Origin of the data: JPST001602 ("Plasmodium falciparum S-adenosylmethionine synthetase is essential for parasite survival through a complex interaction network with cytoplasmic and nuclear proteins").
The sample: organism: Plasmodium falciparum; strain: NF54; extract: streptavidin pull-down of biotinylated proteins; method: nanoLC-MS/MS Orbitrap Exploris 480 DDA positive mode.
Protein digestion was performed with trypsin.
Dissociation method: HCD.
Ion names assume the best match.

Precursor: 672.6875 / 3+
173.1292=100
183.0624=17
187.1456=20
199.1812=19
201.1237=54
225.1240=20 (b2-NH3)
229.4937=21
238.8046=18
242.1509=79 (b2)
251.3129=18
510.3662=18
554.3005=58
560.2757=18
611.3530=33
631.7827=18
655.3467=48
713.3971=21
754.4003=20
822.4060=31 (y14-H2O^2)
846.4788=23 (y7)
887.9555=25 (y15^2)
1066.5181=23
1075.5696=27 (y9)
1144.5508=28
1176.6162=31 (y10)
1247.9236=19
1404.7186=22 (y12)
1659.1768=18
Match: LQLQEDLTNDIC(cam)NALKK (0.90)
Theoretical neutral mass: 2015.0357 Da | Explained intensity: 30% | Bond coverage: 5 of 16 | Observed mass: 2015.041 Da | Order not fixed by the main ion series: L1-Q2, L3-E5, D6-L7, N9-D10, I11-K17